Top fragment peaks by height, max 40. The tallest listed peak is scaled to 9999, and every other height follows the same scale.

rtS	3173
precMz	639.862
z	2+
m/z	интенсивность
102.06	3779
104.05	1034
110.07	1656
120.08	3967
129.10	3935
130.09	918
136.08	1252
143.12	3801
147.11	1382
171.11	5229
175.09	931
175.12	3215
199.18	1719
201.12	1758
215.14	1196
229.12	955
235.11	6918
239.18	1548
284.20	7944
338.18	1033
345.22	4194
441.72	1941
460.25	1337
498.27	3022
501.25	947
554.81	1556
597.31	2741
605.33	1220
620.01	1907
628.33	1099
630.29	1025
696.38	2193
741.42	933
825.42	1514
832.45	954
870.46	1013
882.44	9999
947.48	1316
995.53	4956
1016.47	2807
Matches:
- GLLLGEVHDGIR: 0.99
Bonds covered: 9 of 11 | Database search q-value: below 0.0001 | Protein: Acyl-CoA dehydrogenase (MXAN_0422, Q1DF80) | Position in protein: 280-291 | Organism: Myxococcus xanthus | Measured neutral mass: 1277.709 Da | Residues the ladder does not order: G1-L2, G10-I11
Peak labels: y1 at 175.12, y3 at 345.22, y4 at 460.25, y5 at 597.31, y6 at 696.38, y7 at 825.42, y8 at 882.44, y8^2 at 441.72, y9 at 995.53, y9^2 at 498.27, y10^2 at 554.81, b2 at 171.11, b3 at 284.20, a2 at 143.12, internal EV-28 at 201.12, internal EV at 229.12, imm. E at 102.06, imm. H at 110.07

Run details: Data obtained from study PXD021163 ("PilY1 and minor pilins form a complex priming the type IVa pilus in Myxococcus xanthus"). The biological material was derived from Myxococcus xanthus DK 1622. The sample: strain: DK1622 derivative. Digestion: trypsin. Spectrometer: Q Exactive.